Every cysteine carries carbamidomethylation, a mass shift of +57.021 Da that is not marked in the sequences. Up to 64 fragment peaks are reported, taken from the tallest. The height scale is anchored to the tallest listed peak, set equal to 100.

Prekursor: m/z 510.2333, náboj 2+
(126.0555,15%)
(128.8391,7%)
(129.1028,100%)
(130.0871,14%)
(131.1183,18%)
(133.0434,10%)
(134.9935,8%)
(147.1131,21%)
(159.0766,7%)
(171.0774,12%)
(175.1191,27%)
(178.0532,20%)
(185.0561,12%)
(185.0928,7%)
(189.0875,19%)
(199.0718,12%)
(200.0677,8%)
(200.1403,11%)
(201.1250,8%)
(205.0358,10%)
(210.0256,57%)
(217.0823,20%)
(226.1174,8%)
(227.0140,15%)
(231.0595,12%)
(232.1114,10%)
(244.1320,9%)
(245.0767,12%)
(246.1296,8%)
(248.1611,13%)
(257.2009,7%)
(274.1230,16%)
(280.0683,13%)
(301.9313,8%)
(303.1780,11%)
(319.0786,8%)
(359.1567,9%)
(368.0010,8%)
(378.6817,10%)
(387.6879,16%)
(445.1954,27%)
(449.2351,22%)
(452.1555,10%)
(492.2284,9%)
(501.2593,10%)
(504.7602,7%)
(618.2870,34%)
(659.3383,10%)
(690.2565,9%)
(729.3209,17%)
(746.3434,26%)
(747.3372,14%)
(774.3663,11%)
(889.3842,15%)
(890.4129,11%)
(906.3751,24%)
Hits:
- ICQGEEQR, 98%
PTMs: only the fixed ones
Theoretical neutral mass: 1018.4502 Da
Precursor mass error: +1.8 ppm
Explained intensity: 20%
Bonds covered: 5 of 7
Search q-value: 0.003
Source protein: MHC class I polypeptide-related sequence A (MICA, Q29983)
Location: 272-279
Taxon: Homo sapiens
Measured neutral mass: 1018.452 Da
Order not shown by the fragments: G4-E6
Labelled peaks:
imm C(cam): 133.0434
y(1): 175.1191
a(2): 246.1296
b(2): 274.1230
y(2): 303.1780
y(5): 618.2870
y(6)-NH3: 729.3209
y(6): 746.3434
y(7): 906.3751

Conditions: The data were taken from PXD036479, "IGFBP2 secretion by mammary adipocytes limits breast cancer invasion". Organism: Homo sapiens. Sample details: material: conditioned medium; extract: GFP-trap immunoprecipitation after DTBP cross-linking. The protease here was trypsin. Spectra were recorded on Q Exactive HF using HCD fragmentation.